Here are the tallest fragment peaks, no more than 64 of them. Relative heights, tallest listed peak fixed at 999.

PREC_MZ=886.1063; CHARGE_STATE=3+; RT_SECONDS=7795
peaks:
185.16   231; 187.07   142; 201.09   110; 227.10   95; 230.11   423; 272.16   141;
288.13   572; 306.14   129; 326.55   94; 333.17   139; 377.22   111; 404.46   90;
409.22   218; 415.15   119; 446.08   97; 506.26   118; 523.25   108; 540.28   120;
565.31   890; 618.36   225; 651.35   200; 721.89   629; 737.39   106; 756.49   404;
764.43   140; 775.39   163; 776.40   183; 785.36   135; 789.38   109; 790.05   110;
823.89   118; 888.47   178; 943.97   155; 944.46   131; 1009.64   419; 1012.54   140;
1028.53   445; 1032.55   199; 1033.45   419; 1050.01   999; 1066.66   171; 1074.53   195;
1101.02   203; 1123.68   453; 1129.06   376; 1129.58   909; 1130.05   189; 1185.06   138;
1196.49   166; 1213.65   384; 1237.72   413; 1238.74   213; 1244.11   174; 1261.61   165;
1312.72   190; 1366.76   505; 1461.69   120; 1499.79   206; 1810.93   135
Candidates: {"VATQGTPDSDWWVK(cam)TYLLEFSR": "40%", "other": "60%"}
Neutral mass: 2655.297 Da
Ions assigned: b3 (272.16) | y3 (409.22) | y8-NH3++ (506.26) | b6-H2O (540.28) | y5 (651.35) | y6 (764.43) | y14++ (943.97) | y8 (1028.53) | y16++ (1050.01) | y18++ (1129.06) | y9 (1213.65) | y10 (1312.72)

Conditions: Sample species: Nematostella vectensis. Digestion of the proteins employed trypsin. Setup: Q Exactive, HCD.